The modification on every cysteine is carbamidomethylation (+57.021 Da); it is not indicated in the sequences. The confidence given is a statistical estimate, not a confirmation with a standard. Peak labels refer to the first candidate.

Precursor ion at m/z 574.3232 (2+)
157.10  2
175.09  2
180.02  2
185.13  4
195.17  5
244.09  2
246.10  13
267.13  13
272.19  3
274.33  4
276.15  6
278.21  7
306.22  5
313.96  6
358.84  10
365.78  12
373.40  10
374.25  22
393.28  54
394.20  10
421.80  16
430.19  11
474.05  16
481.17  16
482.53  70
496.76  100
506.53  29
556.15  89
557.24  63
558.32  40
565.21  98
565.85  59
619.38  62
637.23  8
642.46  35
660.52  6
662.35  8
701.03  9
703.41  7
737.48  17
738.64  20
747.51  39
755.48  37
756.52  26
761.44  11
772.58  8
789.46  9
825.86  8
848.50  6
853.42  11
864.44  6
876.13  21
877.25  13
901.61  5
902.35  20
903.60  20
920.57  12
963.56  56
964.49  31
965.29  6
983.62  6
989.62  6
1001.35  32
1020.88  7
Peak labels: [(246.10, "y2 +VK"), (393.28, "y3 +M(ox)"), (506.53, "y4 +L"), (619.38, "y5 +I"), (747.51, "y6 +Q"), (374.25, "y6++"), (963.56, "y8 +SE"), (482.53, "y8++"), (185.13, "b2 +AL"), (272.19, "b3 +S"), (642.46, "b6 +EQI"), (755.48, "b7 +L"), (902.35, "b8 +M(ox)"), (1001.35, "b9 +V"), (737.48, "b7-H2O"), (983.62, "b9-H2O"), (157.10, "a2"), (244.09, "a3"), (565.21, "prec-H2O++"), (394.20, "y3 isotope"), (964.49, "y8 isotope")]
ID: ALSEQILM(ox)VK - confident
Theoretical neutral mass: 1146.6318 Da
Share of listed intensity explained: 47%
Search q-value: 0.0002
Taxon: Homo sapiens
Measured neutral mass: 1146.632 Da

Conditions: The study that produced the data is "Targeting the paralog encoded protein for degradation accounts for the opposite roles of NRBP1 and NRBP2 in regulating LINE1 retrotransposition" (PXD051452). Sample origin: Homo sapiens. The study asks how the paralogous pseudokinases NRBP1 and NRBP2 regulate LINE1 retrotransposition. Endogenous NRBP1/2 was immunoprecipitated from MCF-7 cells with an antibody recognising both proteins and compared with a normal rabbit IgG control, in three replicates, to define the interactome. The sample: strain: MCF-7; material: cells; extract: immunoprecipitate, in-gel trypsin digest. The proteins had been digested by trypsin. Fragment masses are of low resolution, good to about 0.5 m/z.